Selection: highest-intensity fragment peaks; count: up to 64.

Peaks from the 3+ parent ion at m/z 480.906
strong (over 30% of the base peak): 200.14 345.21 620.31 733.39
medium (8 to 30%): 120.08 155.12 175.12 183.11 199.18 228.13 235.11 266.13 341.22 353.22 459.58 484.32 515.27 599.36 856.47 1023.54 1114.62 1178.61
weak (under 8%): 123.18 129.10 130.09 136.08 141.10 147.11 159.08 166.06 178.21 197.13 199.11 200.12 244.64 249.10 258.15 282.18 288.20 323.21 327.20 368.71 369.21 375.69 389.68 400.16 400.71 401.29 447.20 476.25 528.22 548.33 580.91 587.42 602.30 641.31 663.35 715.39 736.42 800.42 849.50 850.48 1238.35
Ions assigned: 175.12 = y1, 288.20 = y2, 401.29 = y3, 548.33 = y4, 663.35 = y5, 800.42 = y6, 400.71 = y6++, 1178.61 = y9, 400.16 = b3, 528.22 = b4, 641.31 = b5, 389.68 = b6++, 447.20 = b7++, 484.32 = y4-CH4SO, 599.36 = y5-CH4SO, 368.71 = y6-CH4SO++, 849.50 = y7-CH4SO, 1023.54 = y8-H2O, 1114.62 = y9-CH4SO, 235.11 = a2, 459.58 = precursor-CH4SO+++, 120.08 = immonium F
Match: DFHQLHDM(ox)LIR
Certainty: secure
Modified residues: oxidation on M8 | Elemental formula: C63H97N19O18S | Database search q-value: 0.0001 | Order taken from the database: D1-F2

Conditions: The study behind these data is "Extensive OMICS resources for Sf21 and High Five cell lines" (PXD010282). The study covers Spodoptera frugiperda and Trichoplusia ni. Recorded for this sample: strain: High Five; material: cells; extract: tryptic peptides, high pH reversed-phase prefractionated; method: MaxQuant Andromeda peak list, HCD FTMS. The enzyme used for digestion was trypsin. Multiply charged fragments may be listed at their singly charged m/z, since the data were charge-deconvoluted.